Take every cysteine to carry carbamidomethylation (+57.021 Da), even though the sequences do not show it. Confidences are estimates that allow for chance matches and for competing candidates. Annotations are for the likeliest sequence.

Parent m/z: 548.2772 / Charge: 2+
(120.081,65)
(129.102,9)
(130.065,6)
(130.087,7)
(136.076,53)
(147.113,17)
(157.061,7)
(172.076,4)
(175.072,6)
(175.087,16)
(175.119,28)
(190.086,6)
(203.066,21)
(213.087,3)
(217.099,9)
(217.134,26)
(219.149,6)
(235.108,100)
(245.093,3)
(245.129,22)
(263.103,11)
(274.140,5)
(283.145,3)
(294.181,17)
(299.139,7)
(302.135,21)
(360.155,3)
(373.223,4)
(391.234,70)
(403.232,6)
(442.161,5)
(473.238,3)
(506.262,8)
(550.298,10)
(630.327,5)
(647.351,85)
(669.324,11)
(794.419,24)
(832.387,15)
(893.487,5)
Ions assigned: y1 = 175.119; y3 = 403.232; y4 = 550.298; y5 = 647.351; y6 = 794.419; y7 = 893.487; b2 = 203.066; b3 = 302.135; y5-17 = 630.327; a2 = 175.072; a3 = 274.140; int(PFLD) = 473.238; imm(F) = 120.081
Shortlist:
#1 SDVFPFLDR 99%
PTMs: none
Chemical formula: C51H74N12O15
Precursor mass error: +0.2 ppm
Share of listed intensity explained: 39%
Backbone bonds with an ion: 6 of 8

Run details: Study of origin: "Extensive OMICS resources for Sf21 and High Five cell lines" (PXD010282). Species listed for the study: Spodoptera frugiperda and Trichoplusia ni. The sample: strain: Sf21; material: cells; extract: tryptic peptides, high pH reversed-phase prefractionated; method: MaxQuant Andromeda peak list, HCD FTMS. The peptides come from proteins digested with trypsin. Where isotope peaks gave a fragment's charge, it was converted to its singly charged m/z.